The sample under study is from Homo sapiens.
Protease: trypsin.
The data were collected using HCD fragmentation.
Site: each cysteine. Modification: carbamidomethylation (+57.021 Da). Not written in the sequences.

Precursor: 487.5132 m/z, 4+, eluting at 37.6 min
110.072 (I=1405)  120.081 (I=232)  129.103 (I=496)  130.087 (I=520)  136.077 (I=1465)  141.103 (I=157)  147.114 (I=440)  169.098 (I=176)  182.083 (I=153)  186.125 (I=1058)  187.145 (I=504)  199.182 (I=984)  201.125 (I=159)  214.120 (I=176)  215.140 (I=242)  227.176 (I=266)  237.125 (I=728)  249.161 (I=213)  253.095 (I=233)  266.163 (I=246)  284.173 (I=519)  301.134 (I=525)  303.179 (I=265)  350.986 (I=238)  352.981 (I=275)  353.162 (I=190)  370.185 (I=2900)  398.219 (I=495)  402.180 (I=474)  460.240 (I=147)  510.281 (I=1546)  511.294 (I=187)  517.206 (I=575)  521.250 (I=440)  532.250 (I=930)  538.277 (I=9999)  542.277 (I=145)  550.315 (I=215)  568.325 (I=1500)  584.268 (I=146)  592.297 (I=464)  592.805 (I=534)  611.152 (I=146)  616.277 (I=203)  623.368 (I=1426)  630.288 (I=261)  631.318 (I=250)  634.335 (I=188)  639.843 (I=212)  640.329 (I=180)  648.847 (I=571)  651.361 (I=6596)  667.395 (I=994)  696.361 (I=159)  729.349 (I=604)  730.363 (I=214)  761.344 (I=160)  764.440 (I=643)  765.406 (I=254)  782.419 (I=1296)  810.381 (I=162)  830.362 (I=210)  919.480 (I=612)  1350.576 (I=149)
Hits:
#1 [+42.0106]-GNRPAILTYHDVGLNHK [very high, 99%]
Mods: acetylation on the N-terminus | Elemental formula: C86H135N27O25 | Theoretical neutral mass: 1946.0122 Da | Precursor error: +5.9 ppm | Share of listed intensity explained: 84% | Backbone bonds with an ion: 12 of 16 | Taxon: Homo sapiens
Marked peaks:
  147.114 y1
  284.173 y2
  398.219 y3
  511.294 y4
  568.325 y5
  667.395 y6
  782.419 y7
  919.480 y8
  460.240 y8++
  592.297 y10++
  648.847 y11++
  370.185 b3
  538.277 b5
  651.361 b6
  764.440 b7
  129.103 y1-H2O
  130.087 y1-NH3
  266.163 y2-H2O
  765.406 y7-NH3
  639.843 y11-H2O++
  640.329 y11-NH3++
  353.162 b3-NH3
  521.250 b5-NH3
  634.335 b6-NH3
  510.281 a5
  623.368 a6
  141.103 internal-PA-CO
  169.098 internal-PA
  187.145 internal-LT-CO
  199.182 internal-IL-CO
  215.140 internal-LT
  227.176 internal-IL
  253.095 internal-HD
  301.134 internal-YH
  402.180 internal-TYH
  517.206 internal-TYHD
  110.072 H immonium
  136.077 Y immonium
  592.805 y10++ isotope